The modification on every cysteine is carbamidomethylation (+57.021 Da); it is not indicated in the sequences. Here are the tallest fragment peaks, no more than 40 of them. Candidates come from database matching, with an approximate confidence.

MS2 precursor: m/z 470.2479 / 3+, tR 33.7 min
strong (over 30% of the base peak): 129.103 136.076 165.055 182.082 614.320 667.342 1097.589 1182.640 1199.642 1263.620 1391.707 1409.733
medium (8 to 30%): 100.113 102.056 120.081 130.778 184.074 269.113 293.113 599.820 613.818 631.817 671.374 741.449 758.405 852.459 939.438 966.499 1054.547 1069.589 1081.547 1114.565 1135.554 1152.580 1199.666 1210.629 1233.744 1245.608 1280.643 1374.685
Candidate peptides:
* KQWNGKERSIY, confident, 99%
Calculated mass: 1407.7259 Da
Error: -2.9 ppm
Intensity explained: 38%
Cleavages seen: 6 of 10
Organism: Homo sapiens
Residues the ladder does not order: G5-K6, E7-I10
Fragment annotation: E immonium at 102.056, Y immonium at 136.076, y1 at 182.082, y10-18^2+ at 631.817, y5 at 667.342, y7 at 852.459, y8 at 966.499, y9-17 at 1135.554, y9 at 1152.580, b10-17 at 1210.629, y10-17 at 1263.620, y10 at 1280.643

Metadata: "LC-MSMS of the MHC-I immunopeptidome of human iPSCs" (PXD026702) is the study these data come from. The sample material stems from Homo sapiens. Digestion protocol: none (no protease). Which instrument? Q Exactive HF.